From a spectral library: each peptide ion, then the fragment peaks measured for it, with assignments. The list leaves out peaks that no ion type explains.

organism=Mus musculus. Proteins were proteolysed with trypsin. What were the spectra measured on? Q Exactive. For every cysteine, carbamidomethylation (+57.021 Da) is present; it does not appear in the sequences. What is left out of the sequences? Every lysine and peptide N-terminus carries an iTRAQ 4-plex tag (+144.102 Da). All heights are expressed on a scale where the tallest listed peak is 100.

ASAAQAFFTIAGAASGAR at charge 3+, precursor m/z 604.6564
120.0810 99 F immonium
145.1080 20 whole tag
175.1190 33 y1
187.1440 10 int. TI-CO
215.1390 11 int. TI
303.1770 10 b2
374.2170 12 b3
390.2100 10 y4
445.2530 26 b4
461.2460 15 y5
532.2840 10 y6
573.3110 66 b5
589.3050 94 y7
644.3480 100 b6
660.3420 87 y8
773.4270 24 y9
791.4170 43 b7
874.4750 23 y10
ID confidence: 99%

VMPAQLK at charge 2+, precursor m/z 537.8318
101.0710 8 Q immonium
145.1080 71 whole tag
169.0970 7 int. PA
216.1820 24 a1
244.1780 41 b1
291.2150 100 y1
297.1560 31 int. PAQ
375.2190 10 b2
404.2990 49 y2
428.1960 7 int. MPAQ
514.3470 7 y3-H2O
515.3310 21 y3-NH3
532.3580 17 y3
603.3950 22 y4
700.4480 94 y5
831.4900 33 y6
ID confidence: 99%

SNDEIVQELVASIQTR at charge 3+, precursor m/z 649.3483
101.0710 17 Q immonium
175.1190 16 y1
212.1030 9 int. QT-H2O
228.1340 12 int. VQ
230.1130 8 int. QT
258.1080 19 int. QE
276.1650 8 y2
404.2250 9 y3
461.2110 32 b3
517.3100 10 y4
587.3090 8 y5-NH3
590.2530 91 b4
604.3410 47 y5
675.3800 85 y6
703.3380 100 b5
774.4480 62 y7
802.4060 57 b6
887.5260 21 y8
930.4630 19 b7
1016.5760 17 y9
1059.5100 23 b8
ID confidence: 99%